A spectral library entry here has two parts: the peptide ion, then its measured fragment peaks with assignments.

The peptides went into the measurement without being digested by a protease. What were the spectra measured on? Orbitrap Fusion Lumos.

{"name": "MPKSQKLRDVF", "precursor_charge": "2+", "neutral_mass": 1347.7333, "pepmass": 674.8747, "peaks": [[1348.735, 100, "parent"], [1217.698, 35, "y10"], [1120.644, 24, "y9"], [992.548, 20, "y8"], [1183.656, 14, "b10"], [1330.722, 9], [1084.585, 8, "b9"], [1155.660, 4, "a10"], [129.102, 4], [226.154, 4, "int. PK"], [649.363, 3, "y5"], [905.515, 3, "y7"], [1199.682, 3, "y10-H2O"], [1052.614, 3], [777.461, 2, "y6"], [1201.668, 2], [357.194, 2, "b3"], [201.105, 2, "a2"], [955.562, 2], [536.280, 2, "y4"], [104.052, 1, "imm M"], [974.543, 1, "y8-H2O"], [1102.633, 1, "y9-H2O"], [975.528, 1, "y8-NH3"]]}
Probability correct: 0.99

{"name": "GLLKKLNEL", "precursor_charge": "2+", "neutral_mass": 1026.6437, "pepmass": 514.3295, "peaks": [[1027.651, 100, "parent"], [129.102, 54], [857.544, 38, "y7"], [143.118, 25, "a2"], [744.469, 21, "y6"], [666.405, 17], [914.561, 15], [182.081, 13], [283.128, 12], [110.071, 11], [136.075, 11], [616.364, 11, "y5"], [779.489, 11], [868.561, 10, "a8"], [726.453, 9, "y6-H2O"], [171.113, 9, "b2"], [896.557, 9, "b8"], [1010.631, 8], [631.327, 8], [981.642, 7], [243.133, 7, "y2-H2O"], [226.155, 7], [812.394, 7], [709.424, 6], [613.366, 6], [120.081, 6], [840.525, 6, "y7-NH3"], [187.144, 6], [561.304, 5], [529.343, 5], [880.530, 5], [767.511, 5, "b7"], [165.054, 5], [716.418, 5], [743.409, 4], [1455.861, 4], [711.414, 4], [1008.527, 4], [680.418, 4], [913.452, 4], [132.102, 4, "y1"], [727.442, 4, "y6-NH3"], [630.325, 4], [970.629, 4, "y8"], [653.472, 3, "b6"], [398.202, 3], [215.138, 3], [840.954, 3], [242.185, 3], [197.128, 3], [745.410, 3], [691.415, 3], [944.526, 3], [781.469, 3], [839.458, 2], [845.464, 2], [141.102, 2], [560.967, 2], [679.417, 2], [244.091, 2], [102.055, 2, "imm E"], [620.314, 2], [835.500, 2], [879.527, 2, "b8-NH3"]]}
Probability correct: 0.99

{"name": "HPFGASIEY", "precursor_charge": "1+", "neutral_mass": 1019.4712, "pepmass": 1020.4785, "peaks": [[364.175, 100], [235.118, 39, "b2"], [1002.465, 39, "parent-H2O"], [302.149, 10, "int. PFG"], [110.071, 8, "imm H"], [373.185, 8, "int. PFGA"], [460.216, 8, "int. PFGAS"], [839.404, 7, "b8"], [360.158, 7], [579.267, 7, "b6-H2O"], [442.208, 7], [821.391, 6, "b8-H2O"], [245.128, 6], [555.290, 5], [664.353, 5], [345.192, 5], [545.306, 5], [217.132, 4], [514.231, 4], [883.413, 4, "y8"], [293.112, 4, "y2-H2O"], [464.239, 4], [702.344, 4], [345.154, 3], [492.234, 3, "b5-H2O"], [311.170, 3], [692.348, 3, "b7-H2O"], [682.364, 3], [138.055, 3], [984.454, 3], [336.181, 3], [421.197, 3, "b4-H2O"], [363.165, 3, "int. FGAS"], [561.255, 3], [382.185, 2, "b3"], [674.338, 2], [126.054, 2], [296.159, 2], [324.129, 2], [201.123, 2], [173.128, 2], [484.252, 2], [120.080, 2, "imm F"], [149.051, 2], [482.252, 2, "a5"], [793.396, 2], [551.270, 2], [510.242, 2, "b5"], [216.098, 2, "int. GAS"], [417.178, 2], [149.062, 2], [1024.006, 2], [573.302, 2, "int. PFGASI"], [205.096, 2], [276.133, 2, "int. FGA"], [129.102, 2], [243.132, 1], [199.107, 1], [273.121, 1], [387.201, 1], [507.179, 1], [439.208, 1, "b4"], [450.232, 1], [376.134, 1]]}
Probability correct: 0.99